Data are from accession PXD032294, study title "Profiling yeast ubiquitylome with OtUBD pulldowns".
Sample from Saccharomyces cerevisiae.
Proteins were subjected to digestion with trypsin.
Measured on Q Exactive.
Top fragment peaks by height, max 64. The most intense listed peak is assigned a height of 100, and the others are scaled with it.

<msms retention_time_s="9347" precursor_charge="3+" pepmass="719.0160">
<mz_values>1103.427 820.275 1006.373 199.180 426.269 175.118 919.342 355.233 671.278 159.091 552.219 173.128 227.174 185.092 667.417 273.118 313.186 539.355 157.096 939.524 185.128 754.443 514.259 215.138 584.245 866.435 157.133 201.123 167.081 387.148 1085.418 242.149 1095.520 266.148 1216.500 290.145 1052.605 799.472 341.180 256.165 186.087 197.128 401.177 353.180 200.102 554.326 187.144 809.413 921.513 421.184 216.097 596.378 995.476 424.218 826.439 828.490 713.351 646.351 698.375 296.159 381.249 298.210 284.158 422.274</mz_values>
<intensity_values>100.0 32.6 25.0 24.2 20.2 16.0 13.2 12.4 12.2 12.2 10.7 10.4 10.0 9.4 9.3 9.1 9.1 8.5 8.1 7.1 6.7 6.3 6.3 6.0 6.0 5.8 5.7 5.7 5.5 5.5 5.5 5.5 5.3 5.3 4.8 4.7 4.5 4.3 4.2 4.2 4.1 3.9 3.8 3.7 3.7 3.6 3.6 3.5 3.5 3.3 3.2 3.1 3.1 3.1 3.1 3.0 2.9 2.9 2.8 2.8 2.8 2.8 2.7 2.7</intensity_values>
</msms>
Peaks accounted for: {"y1": 175.118, "y2": 290.145, "y3": 421.184, "y4": 584.245, "y5": 671.278, "y6": 820.275, "y7": 919.342, "y8": 1006.373, "y9": 1103.427, "y9++": 552.219, "y10": 1216.500, "b2": 227.174, "b3": 355.233, "b4": 426.269, "b5": 539.355, "b6": 596.378, "b7": 667.417, "b8": 754.443, "b10": 939.524, "b11": 1052.605, "y2-NH3": 273.118, "y9-H2O": 1085.418, "b10-H2O": 921.513, "a2": 199.180, "int PS-CO": 157.096, "int AL-CO": 157.133, "int PS-H2O": 167.081, "int PS": 185.092, "int AL": 185.128, "int GQ": 186.087, "int QA": 200.102, "int GAS": 216.097, "int IQ": 242.149, "int PSV-H2O": 266.148, "int PSV": 284.158, "int IQA": 313.186}
Putative IDs: {"LIQALGASGQLPSVC[Methylthio]SYMDR": 0.60, "IIQALGASGQLPSVC[Methylthio]SYMDR": 0.35}
These differ only by I and L, which have the same mass.